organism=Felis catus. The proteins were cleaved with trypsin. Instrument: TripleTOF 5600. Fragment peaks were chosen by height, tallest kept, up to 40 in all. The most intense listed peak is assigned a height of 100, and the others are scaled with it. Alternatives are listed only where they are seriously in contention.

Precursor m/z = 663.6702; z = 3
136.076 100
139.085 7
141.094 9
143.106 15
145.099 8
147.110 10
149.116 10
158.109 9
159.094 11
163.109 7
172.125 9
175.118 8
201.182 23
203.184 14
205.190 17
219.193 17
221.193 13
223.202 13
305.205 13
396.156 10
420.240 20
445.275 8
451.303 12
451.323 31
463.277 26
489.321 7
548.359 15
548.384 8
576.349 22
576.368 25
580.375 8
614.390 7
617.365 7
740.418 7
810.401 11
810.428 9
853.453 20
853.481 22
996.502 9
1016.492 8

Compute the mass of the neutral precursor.
Using (m/z − 1.00728) × 3, the mass is 1987.989 Da.

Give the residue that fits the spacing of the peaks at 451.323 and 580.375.
The gap amounts to 129.052; the matching residue is glutamate (E) at residue mass 129.043.

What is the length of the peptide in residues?
A total of 11 residues.

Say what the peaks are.
136.076: imm Y, 445.275: b2-H2O+, 451.323: y1+, 463.277: b2+, 548.384: a3+, 576.368: b3+, 580.375: y2+, 810.428: y4+, 853.481: b5+

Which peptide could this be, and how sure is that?
  [iTRAQ8plex]-TGLYNYYDDEK[iTRAQ8plex] (confidence 0.99)

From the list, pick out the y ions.
y1, y2 and y4.

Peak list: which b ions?
b2, b3 and b5.

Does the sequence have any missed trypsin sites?
It has none.